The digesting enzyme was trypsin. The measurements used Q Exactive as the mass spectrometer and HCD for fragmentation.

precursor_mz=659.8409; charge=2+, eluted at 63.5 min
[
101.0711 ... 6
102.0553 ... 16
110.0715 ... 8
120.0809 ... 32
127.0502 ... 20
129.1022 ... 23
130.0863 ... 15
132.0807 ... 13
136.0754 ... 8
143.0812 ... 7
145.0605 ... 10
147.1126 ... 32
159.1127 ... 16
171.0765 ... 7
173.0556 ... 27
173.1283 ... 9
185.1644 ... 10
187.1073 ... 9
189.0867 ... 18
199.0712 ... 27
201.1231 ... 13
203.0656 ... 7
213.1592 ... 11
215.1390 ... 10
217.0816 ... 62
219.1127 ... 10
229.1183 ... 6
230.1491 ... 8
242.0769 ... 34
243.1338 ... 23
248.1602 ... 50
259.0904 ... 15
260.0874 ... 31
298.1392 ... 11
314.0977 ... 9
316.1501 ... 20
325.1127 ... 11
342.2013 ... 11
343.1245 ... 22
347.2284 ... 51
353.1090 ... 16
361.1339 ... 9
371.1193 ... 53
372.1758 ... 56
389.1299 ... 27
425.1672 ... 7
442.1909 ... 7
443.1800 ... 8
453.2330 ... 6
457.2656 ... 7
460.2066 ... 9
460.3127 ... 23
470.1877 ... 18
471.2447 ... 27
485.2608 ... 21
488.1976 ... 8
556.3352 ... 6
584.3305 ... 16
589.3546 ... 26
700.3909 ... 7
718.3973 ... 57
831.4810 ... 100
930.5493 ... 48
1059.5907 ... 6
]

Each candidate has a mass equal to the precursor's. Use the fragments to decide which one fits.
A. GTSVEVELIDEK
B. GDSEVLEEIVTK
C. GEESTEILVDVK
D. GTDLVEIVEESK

B - GDSEVLEEIVTK. The b and y ions that match come to 1 for A, 13 for B, 1 for C and 1 for D.

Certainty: confident
What each peak is: {"y1 +K": 147.1126, "y2 +T": 248.1602, "y3 +V": 347.2284, "y4 +I": 460.3127, "y5 +E": 589.3546, "y6 +E": 718.3973, "y7 +L": 831.4810, "y8 +V": 930.5493, "y9 +E": 1059.5907, "b2 +GD": 173.0556, "b3 +S": 260.0874, "b4 +E": 389.1299, "b5 +V": 488.1976, "y1-H2O": 129.1022, "y1-NH3": 130.0863, "y2-H2O": 230.1491, "y6-H2O": 700.3909, "y8-NH3²⁺": 457.2656, "b3-H2O": 242.0769, "b4-H2O": 371.1193, "b5-H2O": 470.1877, "a2": 145.0605, "a4": 361.1339, "a5": 460.2066, "int. VT-CO": 173.1283, "int. VL-CO": 185.1644, "int. SE-CO": 189.0867, "int. SE-H2O": 199.0712, "int. VT": 201.1231, "int. DS": 203.0656, "int. VL": 213.1592, "int. LE-CO": 215.1390, "int. SE": 217.0816, "int. EV": 229.1183, "int. LE": 243.1338, "int. EE": 259.0904, "int. SEV-H2O": 298.1392, "int. SEV": 316.1501, "int. EVL": 342.2013, "int. LEE": 372.1758, "int. EVLE": 471.2447, "int. LEEI": 485.2608, "Imm-E": 102.0553}